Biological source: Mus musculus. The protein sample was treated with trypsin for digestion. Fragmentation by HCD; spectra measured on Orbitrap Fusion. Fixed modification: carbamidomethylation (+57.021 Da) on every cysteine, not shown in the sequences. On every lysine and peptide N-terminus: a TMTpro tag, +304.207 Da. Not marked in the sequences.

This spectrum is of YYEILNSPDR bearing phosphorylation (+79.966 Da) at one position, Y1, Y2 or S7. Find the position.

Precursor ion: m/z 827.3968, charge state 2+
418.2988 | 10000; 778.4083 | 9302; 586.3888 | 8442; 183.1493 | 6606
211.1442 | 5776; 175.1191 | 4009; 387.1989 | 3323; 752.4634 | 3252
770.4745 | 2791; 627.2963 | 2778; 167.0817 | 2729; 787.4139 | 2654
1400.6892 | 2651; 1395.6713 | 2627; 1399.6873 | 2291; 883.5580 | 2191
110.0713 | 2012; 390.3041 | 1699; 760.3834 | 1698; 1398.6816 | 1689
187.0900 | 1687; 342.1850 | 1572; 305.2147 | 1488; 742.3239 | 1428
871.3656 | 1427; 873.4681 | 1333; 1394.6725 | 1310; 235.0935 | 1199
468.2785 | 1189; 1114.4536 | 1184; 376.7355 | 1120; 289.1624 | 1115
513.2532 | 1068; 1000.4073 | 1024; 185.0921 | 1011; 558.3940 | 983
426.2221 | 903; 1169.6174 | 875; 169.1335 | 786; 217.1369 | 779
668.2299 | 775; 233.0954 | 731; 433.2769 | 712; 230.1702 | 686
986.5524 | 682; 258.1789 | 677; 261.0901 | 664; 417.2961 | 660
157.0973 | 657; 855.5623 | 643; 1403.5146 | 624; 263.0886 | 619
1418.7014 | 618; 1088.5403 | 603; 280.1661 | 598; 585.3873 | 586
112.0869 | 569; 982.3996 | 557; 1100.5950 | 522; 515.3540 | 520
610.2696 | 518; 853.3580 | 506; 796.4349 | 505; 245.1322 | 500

Evidence: b3 at 760.3834, b4 at 873.4681 and b5 at 986.5524. Fits S7. Does not fit Y2. It is S7, and not Y1, that fits b1 at 468.2785, b3 at 760.3834 and b4 at 873.4681. Result: site S7, YYEILNS[Phospho]PDR.

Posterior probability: 0.99
What each peak is:
  175.1191 y1
  387.1989 y3
  468.2785 b1
  760.3834 b3
  873.4681 b4
  986.5524 b5
  1100.5950 b6
  796.4349 y7-H3PO4
  1088.5403 y9-H3PO4
  1169.6174 b7-H3PO4
  778.4083 precursor-H3PO4^2
  112.0869 immonium R-NH3
  305.2147 intact tag